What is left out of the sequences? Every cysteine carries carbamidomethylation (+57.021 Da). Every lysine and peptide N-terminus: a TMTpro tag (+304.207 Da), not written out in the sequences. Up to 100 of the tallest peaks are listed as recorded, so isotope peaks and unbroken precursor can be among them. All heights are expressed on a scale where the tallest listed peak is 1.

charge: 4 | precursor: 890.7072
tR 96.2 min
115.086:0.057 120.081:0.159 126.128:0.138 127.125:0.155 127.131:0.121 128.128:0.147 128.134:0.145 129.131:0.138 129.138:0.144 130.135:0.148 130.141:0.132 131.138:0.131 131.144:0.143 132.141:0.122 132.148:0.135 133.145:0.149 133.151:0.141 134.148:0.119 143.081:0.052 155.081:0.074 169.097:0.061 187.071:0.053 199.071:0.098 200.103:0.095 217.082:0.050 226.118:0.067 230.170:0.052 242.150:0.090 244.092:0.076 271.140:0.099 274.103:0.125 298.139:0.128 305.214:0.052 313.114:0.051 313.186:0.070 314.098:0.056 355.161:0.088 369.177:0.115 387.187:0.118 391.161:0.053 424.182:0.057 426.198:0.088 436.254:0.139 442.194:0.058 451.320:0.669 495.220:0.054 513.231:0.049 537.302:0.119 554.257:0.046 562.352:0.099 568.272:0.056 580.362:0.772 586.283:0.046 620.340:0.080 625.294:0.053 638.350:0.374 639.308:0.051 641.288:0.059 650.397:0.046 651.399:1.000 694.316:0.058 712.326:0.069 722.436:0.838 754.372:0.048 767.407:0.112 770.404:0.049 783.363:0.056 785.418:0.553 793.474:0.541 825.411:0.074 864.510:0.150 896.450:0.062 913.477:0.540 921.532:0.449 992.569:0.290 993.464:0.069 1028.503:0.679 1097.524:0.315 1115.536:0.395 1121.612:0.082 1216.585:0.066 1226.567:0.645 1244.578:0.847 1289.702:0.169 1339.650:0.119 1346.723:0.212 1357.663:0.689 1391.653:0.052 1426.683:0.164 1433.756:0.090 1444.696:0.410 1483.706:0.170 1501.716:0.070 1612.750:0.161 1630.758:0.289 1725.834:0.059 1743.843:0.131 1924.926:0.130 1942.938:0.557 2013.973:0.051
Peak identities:
451.320  y1
580.362  y2
651.399  y3
722.436  y4
793.474  y5
864.510  y6
921.532  y7
992.569  y8
1121.612  y9
1289.702  y11
1346.723  y12
1433.756  y13
436.254  b1
537.302  b2
638.350  b3
785.418  b4
913.477  b5
1028.503  b6
1115.536  b7
1244.578  b8
1357.663  b9
1444.696  b10
1501.716  b11
1630.758  b12
1743.843  b13
1942.938  b15
2013.973  b16
562.352  y2-H2O
620.340  b3-H2O
767.407  b4-H2O
896.450  b5-NH3
1097.524  b7-H2O
1226.567  b8-H2O
1339.650  b9-H2O
1426.683  b10-H2O
1483.706  b11-H2O
1612.750  b12-H2O
1725.834  b13-H2O
1924.926  b15-H2O
1216.585  a8
115.086  internal AA-CO
143.081  internal AA
155.081  internal GP
169.097  internal PA
187.071  internal GE
199.071  internal SE-H2O
200.103  internal QA
217.082  internal SE
226.118  internal GPA
242.150  internal LQ
244.092  internal QD
271.140  internal QAA
274.103  internal SGE
298.139  internal PAE
313.186  internal LQA
355.161  internal GPAE
369.177  internal PAEA
387.187  internal ELSG
391.161  internal FQD
426.198  internal PAEAG
120.081  imm. F
305.214  tag ion
126.128  reporter ion
127.125  reporter ion
127.131  reporter ion
128.128  reporter ion
128.134  reporter ion
129.131  reporter ion
129.138  reporter ion
130.135  reporter ion
130.141  reporter ion
131.138  reporter ion
131.144  reporter ion
132.141  reporter ion
132.148  reporter ion
133.145  reporter ion
133.151  reporter ion
134.148  reporter ion
Best candidate: MTTFQDSELSGELQAALSGPAEAGAAAAEK
Posterior probability: 0.99
Molecular formula: C140[13C]14H249N35[15N]4O54S
Source protein: Caskin-1 (Caskin1, Q8VHK2)

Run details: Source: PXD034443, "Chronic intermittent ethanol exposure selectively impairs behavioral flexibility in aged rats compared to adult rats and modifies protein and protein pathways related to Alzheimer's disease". The sample was prepared from Rattus norvegicus. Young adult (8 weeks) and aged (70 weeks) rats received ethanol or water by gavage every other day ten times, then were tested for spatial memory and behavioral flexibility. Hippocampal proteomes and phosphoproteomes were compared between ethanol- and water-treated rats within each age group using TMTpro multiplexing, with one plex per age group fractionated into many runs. Sample details: material: hippocampus; time: young adult (8 weeks old at start); tmt mix: ethanol gavage and water gavage rats; fraction: 21. The protein sample was treated with trypsin for digestion. Acquired on Q Exactive HF.